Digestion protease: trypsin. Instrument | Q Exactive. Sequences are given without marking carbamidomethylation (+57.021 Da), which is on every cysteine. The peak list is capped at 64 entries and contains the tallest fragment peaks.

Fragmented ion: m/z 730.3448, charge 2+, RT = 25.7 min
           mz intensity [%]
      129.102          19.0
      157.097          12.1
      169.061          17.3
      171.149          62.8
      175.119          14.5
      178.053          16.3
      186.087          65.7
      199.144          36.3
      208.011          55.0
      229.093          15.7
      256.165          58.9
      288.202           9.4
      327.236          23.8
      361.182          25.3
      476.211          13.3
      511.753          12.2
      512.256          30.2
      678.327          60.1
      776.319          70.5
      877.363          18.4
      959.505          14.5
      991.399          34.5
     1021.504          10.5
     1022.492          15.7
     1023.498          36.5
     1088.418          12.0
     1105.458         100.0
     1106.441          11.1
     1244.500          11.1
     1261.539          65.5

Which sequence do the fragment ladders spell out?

Precursor m/z = 730.3448, charge = 2+, neutral mass = 1458.675 Da.

y ions read from the C-terminal end; the starting point is water plus a proton (19.018):
y1 175.119: +156.101 = R
y 361.182: +186.063 = maybe W, or A + D, or E + G; order not shown
y 476.211: +115.029 = D
y 776.319: +300.108 = maybe H + Y, or N + W; order not shown
y 877.363: +101.044 = T
y 991.399: +114.036 = N
y 1105.458: +114.059 = N
y 1261.539: +156.081 = maybe G + V; order not shown
Beyond the last y ion, up to the whole peptide (MH+): 198.14 = a mass that would fit V + V

b series, read from the N-terminus, starting from a proton (1.007):
b2 199.144: +198.137 = a mass that would fit V + V
b3 256.165: +57.021 = G

Joining the ladders at b 256.165 and y 1105.458: 99.07 = V

So far the sequence reads <198.137>GVNNT<300.108>D<186.063>R, with masses in place of the unread parts.

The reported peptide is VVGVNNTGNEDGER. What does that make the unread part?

198.137 Da is VV, whose residues add up to 198.137.
300.108 Da is GNE, whose residues add up to 300.107.
186.063 Da is GE, whose residues add up to 186.064.
The peptide's calculated mass is 1458.670 Da.

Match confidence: firm
Explained peaks:
m/z 129.102: internal-VG-CO
m/z 157.097: internal-VG
m/z 171.149: a2
m/z 175.119: y1
m/z 199.144: b2
m/z 229.093: internal-NN
m/z 256.165: b3
m/z 361.182: y3
m/z 476.211: y4
m/z 776.319: y7
m/z 877.363: y8
m/z 991.399: y9
m/z 1088.418: y10-NH3
m/z 1105.458: y10
m/z 1244.500: y12-NH3
m/z 1261.539: y12